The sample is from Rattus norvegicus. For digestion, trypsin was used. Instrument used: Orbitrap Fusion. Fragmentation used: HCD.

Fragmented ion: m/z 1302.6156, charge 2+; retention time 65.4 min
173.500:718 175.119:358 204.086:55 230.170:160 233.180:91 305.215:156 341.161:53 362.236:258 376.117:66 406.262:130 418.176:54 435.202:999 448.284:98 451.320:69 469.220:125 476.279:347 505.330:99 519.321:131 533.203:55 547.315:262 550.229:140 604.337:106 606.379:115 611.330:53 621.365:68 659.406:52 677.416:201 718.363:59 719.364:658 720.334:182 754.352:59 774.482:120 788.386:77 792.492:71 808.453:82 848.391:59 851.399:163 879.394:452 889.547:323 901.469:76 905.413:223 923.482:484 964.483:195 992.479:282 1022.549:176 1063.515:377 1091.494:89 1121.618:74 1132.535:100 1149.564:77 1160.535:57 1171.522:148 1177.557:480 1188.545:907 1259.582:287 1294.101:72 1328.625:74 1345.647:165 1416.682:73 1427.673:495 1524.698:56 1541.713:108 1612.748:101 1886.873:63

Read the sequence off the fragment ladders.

In neutral form, the 2+ precursor at m/z 1302.6156 has a mass of 2603.217 Da.

For the y series, read from the C-terminus and start from water plus a proton (19.018):
y1 175.119: +156.101 = R
y3 435.202: +260.083 = a gap that fits E + M (order open)
y4 550.229: +115.027 = D
y6 720.334: +170.105 = a gap that fits A + V, or G + L/I (order open)
y7 848.391: +128.057 = Q
y8 905.413: +57.022 = G
y9 1091.494: +186.081 = W
y10 1188.545: +97.051 = P
y11 1259.582: +71.037 = A
y13 1427.673: +168.091 = a gap that fits A + P (order open)
y14 1541.713: +114.040 = N
y15 1612.748: +71.035 = A
From the last y ion up to MH+: 991.48 = a gap, left open

Here is the b series, read from the N-terminus and starting from a proton (1.007):
b1 362.236: +361.229 = G with the terminal +304.21
b2 476.279: +114.043 = N
b3 547.315: +71.036 = A
b4 604.337: +57.022 = G
b5 719.364: +115.027 = D
b6 879.394: +160.030 = C(+57.02)
b7 992.479: +113.085 = L/I
b8 1063.515: +71.036 = A
b9 1177.557: +114.042 = N
b11 1345.647: +168.090 = a gap that fits A + P (order open)
b12 1416.682: +71.035 = A

These singly charged ions give only part of the sequence: (+304.21)-GNAGDC(+57.02)LAN[gap 168.090]APWGQ[gap 170.105]D[gap 260.083]R. Read L as L or I.

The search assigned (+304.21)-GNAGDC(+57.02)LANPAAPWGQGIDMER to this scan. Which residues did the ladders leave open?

Gap 168.090 -> PA (168.090)
Gap 170.105 -> GI (170.106)
Gap 260.083 -> ME (260.083)
Peptide mass: 2603.218 Da (calculated).

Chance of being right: 99%
What each peak is:
ion	m/z
y1	175.119
y3	435.202
y4	550.229
y6	720.334
y7	848.391
y8	905.413
y9	1091.494
y10	1188.545
y11	1259.582
y13	1427.673
y14	1541.713
y15	1612.748
b1	362.236
b2	476.279
b3	547.315
b4	604.337
b5	719.364
b6	879.394
b7	992.479
b8	1063.515
b9	1177.557
b11	1345.647
b12	1416.682
y3-NH3	418.176
y4-NH3	533.203
y10-NH3	1171.522
y14-NH3	1524.698
b9-NH3	1160.535
b11-NH3	1328.625
a2	448.284
a3	519.321
a6	851.399
a7	964.483
a9	1149.564
precursor-NH3++	1294.101
internal-PWG	341.161
internal-DME	376.117
internal-PWGQ	469.220
cleaved tag	305.215